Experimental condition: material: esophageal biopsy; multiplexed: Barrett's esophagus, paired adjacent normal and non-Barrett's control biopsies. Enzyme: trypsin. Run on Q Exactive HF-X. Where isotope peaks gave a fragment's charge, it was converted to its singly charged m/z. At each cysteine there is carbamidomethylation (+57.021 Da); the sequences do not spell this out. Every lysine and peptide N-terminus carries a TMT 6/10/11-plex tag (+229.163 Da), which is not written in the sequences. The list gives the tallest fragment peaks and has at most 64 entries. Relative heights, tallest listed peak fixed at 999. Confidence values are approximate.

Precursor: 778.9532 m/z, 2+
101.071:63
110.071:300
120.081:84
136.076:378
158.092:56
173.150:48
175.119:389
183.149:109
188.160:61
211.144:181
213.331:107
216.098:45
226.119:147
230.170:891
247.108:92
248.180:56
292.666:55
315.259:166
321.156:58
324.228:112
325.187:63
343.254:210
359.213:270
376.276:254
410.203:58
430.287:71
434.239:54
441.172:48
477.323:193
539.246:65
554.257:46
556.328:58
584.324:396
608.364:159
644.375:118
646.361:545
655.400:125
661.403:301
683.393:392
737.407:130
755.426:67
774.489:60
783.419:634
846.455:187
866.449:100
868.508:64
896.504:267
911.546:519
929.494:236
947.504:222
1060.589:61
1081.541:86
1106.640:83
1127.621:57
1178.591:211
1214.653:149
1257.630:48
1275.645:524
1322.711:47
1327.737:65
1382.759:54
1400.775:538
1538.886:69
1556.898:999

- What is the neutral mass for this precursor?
  The expression (m/z − 1.00728) × 2 evaluates to 1555.892 Da.

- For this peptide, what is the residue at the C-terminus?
  Arginine (R)

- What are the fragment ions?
  imm H at 110.071, imm Y at 136.076, y1-NH3 at 158.092, y1 at 175.119, cleaved tag at 230.170, a1 at 315.259, y2-NH3 at 321.156, int. IPI at 324.228, b1 at 343.254, b2 at 430.287, y3-NH3 at 434.239, int. STDH at 441.172, y5-NH3 at 644.375, b4 at 646.361, y5 at 661.403, a5 at 755.426, y6 at 774.489, b5 at 783.419, a6 at 868.508, b6 at 896.504, y7 at 911.546, b8 at 1106.640, y9 at 1127.621, y10 at 1214.653, p at 1556.898

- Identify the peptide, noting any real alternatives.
  * LSTDHIPILYR | 99%